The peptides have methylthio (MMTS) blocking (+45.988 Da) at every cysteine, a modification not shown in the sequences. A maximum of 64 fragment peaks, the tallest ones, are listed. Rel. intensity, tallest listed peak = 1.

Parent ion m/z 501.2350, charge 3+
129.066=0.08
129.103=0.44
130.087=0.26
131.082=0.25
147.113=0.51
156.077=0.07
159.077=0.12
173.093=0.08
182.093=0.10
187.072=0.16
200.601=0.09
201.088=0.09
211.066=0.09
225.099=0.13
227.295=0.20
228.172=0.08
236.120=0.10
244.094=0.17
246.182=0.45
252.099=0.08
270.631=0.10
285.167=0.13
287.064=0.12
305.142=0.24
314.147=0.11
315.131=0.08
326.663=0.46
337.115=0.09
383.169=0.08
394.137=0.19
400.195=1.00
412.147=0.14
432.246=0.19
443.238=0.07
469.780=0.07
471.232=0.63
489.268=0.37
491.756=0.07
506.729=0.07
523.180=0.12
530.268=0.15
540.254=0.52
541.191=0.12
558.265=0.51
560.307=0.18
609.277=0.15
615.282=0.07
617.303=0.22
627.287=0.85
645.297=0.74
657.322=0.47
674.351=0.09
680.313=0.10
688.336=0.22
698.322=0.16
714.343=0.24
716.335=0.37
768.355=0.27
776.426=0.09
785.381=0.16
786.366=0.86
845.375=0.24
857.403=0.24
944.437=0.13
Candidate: RQDASSAEN(-17.03)AGGEVK (0.75)
Neutral mass: 1500.683 Da
Assignments:
b3	400.195
y8	786.366
b6-H2O	627.287
b6	645.297
b4	471.232
b5-H2O	540.254
b5	558.265
y1	147.113
y7	657.322
y2	246.182
y1-H2O	129.103
y5	489.268
b7	716.335
y8-H2O	768.355
y1-NH3	130.087
AS-CO internal	131.082
y9	857.403
b8	845.375
a6	617.303
a7	688.336
y4	432.246
y6	560.307
QD internal	244.094
DA internal	187.072
b7-H2O	698.322
a5	530.268
y10	944.437
b2	285.167
AS internal	159.077
b6-H2O 2+	314.147
b4 2+	236.120
b5-H2O 2+	270.631
AE internal	201.088
b3 2+	200.601
AE-CO internal	173.093
y2-H2O	228.172
QDA internal	315.131
AG internal	129.066
b3-NH3	383.169
a4	443.238

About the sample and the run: Biological source: Arabidopsis thaliana. Experimental condition: strain: Col-0; material: seedlings, 7-day-old; extract: streptavidin pull-down of biotinylated proteins, on-bead trypsin digest. Protein cleavage by trypsin. Precursors were fragmented using HCD; instrument: Orbitrap Exploris 480.